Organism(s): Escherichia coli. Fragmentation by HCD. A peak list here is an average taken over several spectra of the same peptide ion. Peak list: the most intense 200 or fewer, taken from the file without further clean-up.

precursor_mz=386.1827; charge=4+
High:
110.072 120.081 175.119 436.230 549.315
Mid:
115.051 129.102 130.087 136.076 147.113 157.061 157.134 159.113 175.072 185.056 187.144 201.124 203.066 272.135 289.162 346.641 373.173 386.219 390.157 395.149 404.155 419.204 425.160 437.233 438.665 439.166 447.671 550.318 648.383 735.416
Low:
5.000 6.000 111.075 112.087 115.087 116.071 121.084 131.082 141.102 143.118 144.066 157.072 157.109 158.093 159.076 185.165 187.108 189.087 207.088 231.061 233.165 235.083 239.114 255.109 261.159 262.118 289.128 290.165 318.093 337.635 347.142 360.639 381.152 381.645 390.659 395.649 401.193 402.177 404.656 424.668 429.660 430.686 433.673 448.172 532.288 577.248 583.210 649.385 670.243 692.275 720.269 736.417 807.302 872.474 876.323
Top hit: SDDTHNHSVLFNR 0.99
Modified residues: none
Molecular formula: C64H96N22O23
Calculated monoisotopic mass: 1540.7019 Da
Bonds covered: 9 of 12
Source protein: Xaa-Pro aminopeptidase (pepP, P15034)
Residues: 68-80
Species: Escherichia coli
Residues the ladder does not order: S1-D2, T4-N6
What each peak is: 110.07 immonium H, 111.08 immonium H iso1, 112.09 immonium R-NH3, 120.08 immonium F, 121.08 immonium F iso1, 157.11 y(1)-H2O, 158.09 y(1)-NH3, 159.11 internal SV-CO, 175.07 a(2), 175.12 y(1), 185.06 b(2)-H2O, 187.11 internal SV, 203.07 b(2), 231.06 internal DD, 233.17 internal LF-CO, 239.11 internal TH, 261.16 internal LF, 262.12 internal FN, 272.14 y(2)-NH3, 289.16 y(2), 290.17 y(2) iso1, 318.09 b(3), 395.15 b(7)-H2O 2+, 395.65 b(7)-H2O 2+ iso1, 404.16 b(7) 2+, 404.66 b(7) 2+ iso1, 419.20 y(3)-NH3, 436.23 y(3), 437.23 y(3) iso1, 438.67 b(8)-H2O 2+, 439.17 b(8)-H2O 2+ iso1, 447.67 b(8) 2+, 448.17 b(8) 2+ iso1, 532.29 y(4)-NH3, 549.32 y(4), 550.32 y(4) iso1, 648.38 y(5), 649.39 y(5) iso1, 670.24 b(6), 735.42 y(6), 736.42 y(6) iso1, 807.30 b(7), 872.47 y(7), 876.32 b(8)-H2O